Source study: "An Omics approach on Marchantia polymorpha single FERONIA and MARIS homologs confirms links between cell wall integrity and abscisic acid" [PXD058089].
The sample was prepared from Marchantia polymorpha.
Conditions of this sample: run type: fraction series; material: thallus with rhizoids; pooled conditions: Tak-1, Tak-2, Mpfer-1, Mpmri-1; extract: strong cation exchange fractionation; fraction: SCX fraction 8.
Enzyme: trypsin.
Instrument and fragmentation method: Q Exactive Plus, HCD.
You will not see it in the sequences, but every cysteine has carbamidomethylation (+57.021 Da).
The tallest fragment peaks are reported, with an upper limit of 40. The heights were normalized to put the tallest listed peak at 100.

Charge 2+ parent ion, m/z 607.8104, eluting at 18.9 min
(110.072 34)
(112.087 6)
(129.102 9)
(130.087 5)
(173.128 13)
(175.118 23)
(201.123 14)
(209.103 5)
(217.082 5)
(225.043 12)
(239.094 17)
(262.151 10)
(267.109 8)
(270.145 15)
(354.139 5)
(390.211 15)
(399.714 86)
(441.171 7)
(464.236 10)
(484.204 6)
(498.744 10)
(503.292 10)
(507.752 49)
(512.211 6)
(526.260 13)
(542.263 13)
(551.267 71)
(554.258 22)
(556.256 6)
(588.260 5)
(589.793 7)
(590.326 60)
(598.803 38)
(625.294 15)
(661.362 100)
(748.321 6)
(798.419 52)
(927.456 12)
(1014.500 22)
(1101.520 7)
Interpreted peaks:
mz,ion
175.118,y1 +R
262.151,y2 +S
390.211,y3 +Q
503.292,y4 +L
590.326,y5 +S
661.362,y6 +A
798.419,y7 +H
399.714,y7^2+
927.456,y8 +E
464.236,y8^2+
1014.500,y9 +S
507.752,y9^2+
1101.520,y10 +S
551.267,y10^2+
201.123,b2 +LS
554.258,b5 +SEH
625.294,b6 +A
498.744,y9-H2O^2+
542.263,y10-H2O^2+
270.145,b3-H2O
173.128,a2
526.260,a5
598.803,p-H2O^2+
209.103,internal HA
217.082,internal SE
267.109,internal EH
354.139,internal SEH
441.171,internal SSEH
110.072,immonium H
112.087,immonium R-NH3
Top hit: LSSEHASLQSR - 0.99
Modifications: none | Molecular formula: C49H83N17O19 | Precursor mass error: +0.9 ppm | Bond coverage: 10 of 10